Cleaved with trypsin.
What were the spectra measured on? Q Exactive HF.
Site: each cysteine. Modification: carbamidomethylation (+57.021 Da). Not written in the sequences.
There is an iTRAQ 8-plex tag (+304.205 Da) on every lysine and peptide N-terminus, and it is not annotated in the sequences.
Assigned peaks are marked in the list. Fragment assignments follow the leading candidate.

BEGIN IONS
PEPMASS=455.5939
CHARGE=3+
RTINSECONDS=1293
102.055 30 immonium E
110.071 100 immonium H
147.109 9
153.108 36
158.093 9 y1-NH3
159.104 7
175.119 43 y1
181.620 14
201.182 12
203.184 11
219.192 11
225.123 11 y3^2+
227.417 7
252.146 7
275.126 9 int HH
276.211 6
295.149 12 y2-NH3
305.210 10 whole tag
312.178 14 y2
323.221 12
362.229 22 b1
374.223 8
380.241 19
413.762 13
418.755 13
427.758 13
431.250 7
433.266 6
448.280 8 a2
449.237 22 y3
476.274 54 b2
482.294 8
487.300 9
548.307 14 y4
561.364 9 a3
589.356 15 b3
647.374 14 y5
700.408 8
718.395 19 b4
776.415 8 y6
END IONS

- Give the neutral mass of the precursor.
  The expression (m/z − 1.00728) × 3 evaluates to 1363.760 Da.

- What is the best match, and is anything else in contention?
  - GNLEVVHHR - near certain

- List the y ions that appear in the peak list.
  y1, y2, y3, y4, y5 and y6.

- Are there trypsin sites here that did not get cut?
  No.